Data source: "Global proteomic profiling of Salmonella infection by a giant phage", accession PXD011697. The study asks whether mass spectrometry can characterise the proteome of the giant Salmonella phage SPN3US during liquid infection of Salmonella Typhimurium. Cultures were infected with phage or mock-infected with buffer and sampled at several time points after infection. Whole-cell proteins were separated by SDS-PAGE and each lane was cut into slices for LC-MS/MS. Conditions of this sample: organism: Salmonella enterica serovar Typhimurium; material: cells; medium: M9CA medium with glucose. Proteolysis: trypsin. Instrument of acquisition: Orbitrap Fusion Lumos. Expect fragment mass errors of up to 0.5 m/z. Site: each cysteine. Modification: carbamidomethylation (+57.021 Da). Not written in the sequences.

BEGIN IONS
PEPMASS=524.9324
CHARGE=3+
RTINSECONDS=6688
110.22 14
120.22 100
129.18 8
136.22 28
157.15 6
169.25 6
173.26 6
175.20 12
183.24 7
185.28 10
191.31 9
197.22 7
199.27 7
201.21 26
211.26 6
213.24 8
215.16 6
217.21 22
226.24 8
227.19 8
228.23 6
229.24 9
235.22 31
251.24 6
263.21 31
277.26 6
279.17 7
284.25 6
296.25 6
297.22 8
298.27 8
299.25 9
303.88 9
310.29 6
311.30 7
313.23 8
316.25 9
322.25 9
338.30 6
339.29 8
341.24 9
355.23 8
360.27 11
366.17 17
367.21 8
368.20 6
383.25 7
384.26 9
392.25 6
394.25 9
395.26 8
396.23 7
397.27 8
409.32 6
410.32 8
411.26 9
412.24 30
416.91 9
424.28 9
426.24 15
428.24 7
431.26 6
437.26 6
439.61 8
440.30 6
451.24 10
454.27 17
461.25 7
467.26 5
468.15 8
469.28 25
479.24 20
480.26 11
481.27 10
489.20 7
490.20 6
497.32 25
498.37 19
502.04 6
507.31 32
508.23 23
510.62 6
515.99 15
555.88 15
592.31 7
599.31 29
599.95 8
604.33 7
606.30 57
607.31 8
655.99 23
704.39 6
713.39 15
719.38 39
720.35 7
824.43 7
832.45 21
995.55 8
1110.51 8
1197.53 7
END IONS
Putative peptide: FDLSDYLIHFFR
Certainty: secure
PTMs: none
Formula: C77H105N17O19
Precursor error: -1.2 ppm
Matched intensity: 39%
Residues the ladder does not order: none
Fragment ions: F immonium = 120.22; y1-H2O = 157.15; y1 = 175.20; y3++ or a2 = 235.22; b2 = 263.21; y4++ = 303.88; y2 = 322.25; y5++ = 360.27; y6++ = 416.91; y3-H2O = 451.24; y3 = 469.28; y8++ = 555.88; y9++ = 599.31; y4 = 606.30; y4 isotope = 607.31; y10++ = 655.99; y11++ = 713.39; y5 = 719.38; y5 isotope = 720.35; y6 = 832.45; y7 = 995.55; y8 = 1110.51; y9 = 1197.53